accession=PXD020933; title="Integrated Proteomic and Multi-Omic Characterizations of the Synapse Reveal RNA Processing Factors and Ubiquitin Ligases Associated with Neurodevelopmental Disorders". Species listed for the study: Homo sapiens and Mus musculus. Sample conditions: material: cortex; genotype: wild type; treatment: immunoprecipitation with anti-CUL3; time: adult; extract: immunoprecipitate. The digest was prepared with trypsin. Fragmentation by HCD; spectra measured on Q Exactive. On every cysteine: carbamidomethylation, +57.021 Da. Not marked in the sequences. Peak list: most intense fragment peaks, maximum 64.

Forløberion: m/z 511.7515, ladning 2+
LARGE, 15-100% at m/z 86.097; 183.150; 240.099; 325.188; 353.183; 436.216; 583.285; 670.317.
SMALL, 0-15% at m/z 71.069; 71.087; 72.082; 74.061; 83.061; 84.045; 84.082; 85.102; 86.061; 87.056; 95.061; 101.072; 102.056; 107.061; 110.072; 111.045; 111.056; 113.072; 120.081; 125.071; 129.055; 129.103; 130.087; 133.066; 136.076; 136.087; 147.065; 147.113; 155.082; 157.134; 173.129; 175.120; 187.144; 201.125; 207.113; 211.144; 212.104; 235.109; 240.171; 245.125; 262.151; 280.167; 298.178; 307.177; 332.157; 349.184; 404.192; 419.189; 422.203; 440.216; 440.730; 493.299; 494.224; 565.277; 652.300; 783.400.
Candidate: (fo)-GGPISFSSSR [0.90]
Formula: C43H67N13O16 | Calculated mass: 1021.4829 Da | Mass error: +5.4 ppm | Explained intensity: 76% | Residues the ladder does not order: G1-G2
Fragment matches: {"175.12": "y1 +R", "262.15": "y2 +S", "349.18": "y3 +S", "436.22": "y4 +S", "583.29": "y5 +F", "670.32": "y6 +S", "783.40": "y7 +I", "440.73": "y8(2+) +P", "240.10": "b3 +(fo)-GGP", "353.18": "b4 +I", "440.22": "b5 +S", "245.13": "y2-NH3", "332.16": "y3-NH3", "419.19": "y4-NH3", "565.28": "y5-H2O", "652.30": "y6-H2O", "422.20": "b5-H2O", "212.10": "a3", "325.19": "a4", "155.08": "int(GP)", "173.13": "int(IS-CO)", "183.15": "int(PI-CO)", "201.13": "int(IS)", "207.11": "int(SF-CO)", "211.14": "int(PI)", "235.11": "int(SF)", "280.17": "int(PIS-H2O)", "298.18": "int(PIS)", "86.10": "immonium L/I", "120.08": "immonium F"}